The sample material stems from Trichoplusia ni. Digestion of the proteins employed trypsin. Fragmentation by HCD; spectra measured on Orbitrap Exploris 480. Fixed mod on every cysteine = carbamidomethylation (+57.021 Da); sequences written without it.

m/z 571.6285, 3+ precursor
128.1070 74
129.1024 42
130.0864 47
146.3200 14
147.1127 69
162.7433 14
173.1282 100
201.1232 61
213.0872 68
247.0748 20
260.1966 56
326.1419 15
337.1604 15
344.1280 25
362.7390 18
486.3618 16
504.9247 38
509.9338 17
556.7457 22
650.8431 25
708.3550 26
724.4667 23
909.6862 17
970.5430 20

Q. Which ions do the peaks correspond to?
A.
147.11,y_1 +K
260.20,y_2 +I
486.36,y_4 +LI
724.47,y_6 +HT
362.74,y_6 2+
970.54,y_8 +MD
650.84,y_11 2+ +MAQ
708.36,y_12 2+ +D
504.92,y_13 3+ +P
201.12,b_2 +VT
129.10,y_1-H2O
130.09,y_1-NH3
173.13,a_2
213.09,PD internal
247.07,DM internal
344.13,PDM internal

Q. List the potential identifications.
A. VTPDMAQMDHTLIIK (very high, 99%)